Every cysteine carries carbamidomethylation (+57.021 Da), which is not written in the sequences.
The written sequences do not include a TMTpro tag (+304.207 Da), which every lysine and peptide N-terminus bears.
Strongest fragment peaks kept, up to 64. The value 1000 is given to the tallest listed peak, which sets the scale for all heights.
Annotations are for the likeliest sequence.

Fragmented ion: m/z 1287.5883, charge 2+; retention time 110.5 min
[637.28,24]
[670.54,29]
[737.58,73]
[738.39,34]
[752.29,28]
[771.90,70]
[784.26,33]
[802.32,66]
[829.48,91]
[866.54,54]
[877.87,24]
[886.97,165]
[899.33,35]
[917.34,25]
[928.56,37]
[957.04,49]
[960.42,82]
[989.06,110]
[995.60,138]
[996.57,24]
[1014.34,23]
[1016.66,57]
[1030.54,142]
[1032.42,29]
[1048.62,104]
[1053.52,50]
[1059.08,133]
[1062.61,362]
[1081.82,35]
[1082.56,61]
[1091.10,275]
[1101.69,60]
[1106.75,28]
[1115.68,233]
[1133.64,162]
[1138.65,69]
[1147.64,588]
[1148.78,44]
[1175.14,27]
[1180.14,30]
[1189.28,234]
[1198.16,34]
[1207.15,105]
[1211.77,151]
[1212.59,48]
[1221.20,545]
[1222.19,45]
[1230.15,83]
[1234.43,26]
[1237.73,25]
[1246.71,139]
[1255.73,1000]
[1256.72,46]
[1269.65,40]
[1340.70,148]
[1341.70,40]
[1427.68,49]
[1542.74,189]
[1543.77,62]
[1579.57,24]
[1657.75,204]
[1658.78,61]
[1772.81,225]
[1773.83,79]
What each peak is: y6-H2O 637.28; b1 737.58; b1 13C 738.39; y7-H2O 784.26; y7 802.32; b9^2+ 829.48; b2 866.54; b10^2+ 886.97; y8-H2O 899.33; y8 917.34; b11^2+ 960.42; b12^2+ 989.06; b3 995.60; b3 13C 996.57; y9-H2O 1014.34; y9 1032.42; b13^2+ 1062.61; b4 1082.56; b14^2+ 1091.10; b15^2+ or y10 1147.64; b5 1211.77; b5 13C 1212.59; b16^2+ 1221.20; y11 1234.43; b6 1340.70; b6 13C 1341.70; b7 1427.68; b8 1542.74; b8 13C 1543.77; y14 1579.57; b9 1657.75; b9 13C 1658.78; b10 1772.81; b10 13C 1773.83
Peptide matches:
- KEESEESDDDM[Oxidation]GFGLFD	very strong
Formula: C97[13C]14H166N20[15N]4O43S
Monoisotopic mass: 2573.1612 Da
Matched intensity: 57%
Cleavages seen: 15 of 16
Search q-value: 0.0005
Residues whose order the peaks leave open: L15-F16

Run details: The sample was obtained from Homo sapiens. Recorded for this sample: strain: HEK293; material: streptavidin pulldown of cell lysate; extract: biotinylated proteins (BASU proximity labelling, streptavidin enrichment); mixed conditions: ZIKV sfRNA-BoxB or control RNA motif, Zika virus or mock infection. Proteolytic enzyme: trypsin. Spectra were recorded on Q Exactive HF using CID fragmentation. Expect fragment mass errors of up to 0.5 m/z.